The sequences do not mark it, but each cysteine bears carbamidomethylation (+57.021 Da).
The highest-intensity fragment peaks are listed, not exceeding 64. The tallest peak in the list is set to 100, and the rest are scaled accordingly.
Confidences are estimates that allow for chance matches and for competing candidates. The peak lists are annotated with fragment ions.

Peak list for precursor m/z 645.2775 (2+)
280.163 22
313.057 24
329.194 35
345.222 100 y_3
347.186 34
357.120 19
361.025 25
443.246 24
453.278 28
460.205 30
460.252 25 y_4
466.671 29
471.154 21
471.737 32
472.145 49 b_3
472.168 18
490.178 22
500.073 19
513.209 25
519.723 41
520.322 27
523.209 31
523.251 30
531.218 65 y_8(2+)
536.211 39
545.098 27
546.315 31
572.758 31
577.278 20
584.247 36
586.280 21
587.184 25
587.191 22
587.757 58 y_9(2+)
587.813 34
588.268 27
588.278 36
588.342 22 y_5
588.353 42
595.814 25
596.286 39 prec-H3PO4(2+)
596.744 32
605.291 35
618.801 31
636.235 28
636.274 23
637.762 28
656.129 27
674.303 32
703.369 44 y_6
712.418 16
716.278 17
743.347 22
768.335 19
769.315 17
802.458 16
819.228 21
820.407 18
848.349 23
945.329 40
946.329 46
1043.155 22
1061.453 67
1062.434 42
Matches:
1. DLY[Phospho]DDKDGLR - high, 99%
Precursor error: +5.3 ppm
Cleavages seen: 7 of 9
Precursor neutral mass: 1288.540 Da
Stretches of unproven order: G8-R10

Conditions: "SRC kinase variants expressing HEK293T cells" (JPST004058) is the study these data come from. Species of origin: Homo sapiens. Peptides were generated by digestion with trypsin.